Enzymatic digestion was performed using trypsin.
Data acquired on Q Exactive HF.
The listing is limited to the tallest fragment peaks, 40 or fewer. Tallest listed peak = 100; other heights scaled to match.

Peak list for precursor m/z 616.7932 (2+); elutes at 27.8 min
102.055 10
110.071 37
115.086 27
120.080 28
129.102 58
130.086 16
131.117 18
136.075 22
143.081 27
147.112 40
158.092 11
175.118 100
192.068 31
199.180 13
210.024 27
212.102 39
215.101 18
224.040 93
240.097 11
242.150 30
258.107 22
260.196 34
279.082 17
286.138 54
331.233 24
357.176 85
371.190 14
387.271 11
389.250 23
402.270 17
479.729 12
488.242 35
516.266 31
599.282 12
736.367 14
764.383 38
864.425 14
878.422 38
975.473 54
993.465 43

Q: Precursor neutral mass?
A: First m/z − 1.00728, then × 2: 1231.572 Da.

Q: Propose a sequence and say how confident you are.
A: AADPNFTGFHR
Reliability: firm, 99%
Other possibilities: none

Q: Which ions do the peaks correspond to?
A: 110.07 -> H immonium | 115.09 -> a2 | 120.08 -> F immonium | 143.08 -> b2 | 158.09 -> y1-NH3 | 175.12 -> y1 | 240.10 -> b3-H2O | 258.11 -> b3 | 479.73 -> y8-NH3++ | 488.24 -> y8++ | 516.27 -> y4 | 764.38 -> y6 | 878.42 -> y7 | 975.47 -> y8

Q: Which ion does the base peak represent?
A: m/z: 175.118 | Ion: y1 | Description: the last residue (R), charge 1+

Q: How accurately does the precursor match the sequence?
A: m/z calculated: 616.7940. Resulting error: -1.3 ppm.

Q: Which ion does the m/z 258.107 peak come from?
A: It is b3 at m/z 258.107: the first 3 residues (AAD), charge 1+.